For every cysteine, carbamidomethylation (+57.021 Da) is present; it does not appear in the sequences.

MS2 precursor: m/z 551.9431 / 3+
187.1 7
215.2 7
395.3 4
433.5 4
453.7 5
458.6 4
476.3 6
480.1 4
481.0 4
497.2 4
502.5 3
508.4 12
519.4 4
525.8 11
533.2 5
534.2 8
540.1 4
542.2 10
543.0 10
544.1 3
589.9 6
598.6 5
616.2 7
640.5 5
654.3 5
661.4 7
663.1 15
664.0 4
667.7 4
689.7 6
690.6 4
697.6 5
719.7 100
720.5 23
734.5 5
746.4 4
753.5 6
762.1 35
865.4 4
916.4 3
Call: VKYDDLMQNAESKL (99%)
Formula: C71H116N18O25S | Matched intensity: 25% | Bonds covered: 6 of 13 | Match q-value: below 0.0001 | Observed mass: 1652.807 Da | Order taken from the database: V1-L6, N9-A10, S12-K13
Peaks accounted for: y(7)^2 395.3 | b(7)^2 433.5 | y(4) 476.3 | b(8)^2 497.2 | y(9)-H2O^2 or b(13)^3 508.4 | b(10)^2 589.9 | b(11)^2 654.3 | y(6) 661.4 | b(6) 734.5 | b(13)^2 762.1 | b(7) 865.4

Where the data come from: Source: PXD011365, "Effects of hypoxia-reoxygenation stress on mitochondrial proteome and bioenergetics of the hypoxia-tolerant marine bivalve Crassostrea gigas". The sample derives from Magallana gigas. Experimental condition: material: gill mitochondria; extract: phosphoprotein-enriched mitochondrial proteins. Protease for the digest: trypsin. Ion dissociation was performed by CID. Fragment masses are of low resolution, good to about 0.5 m/z.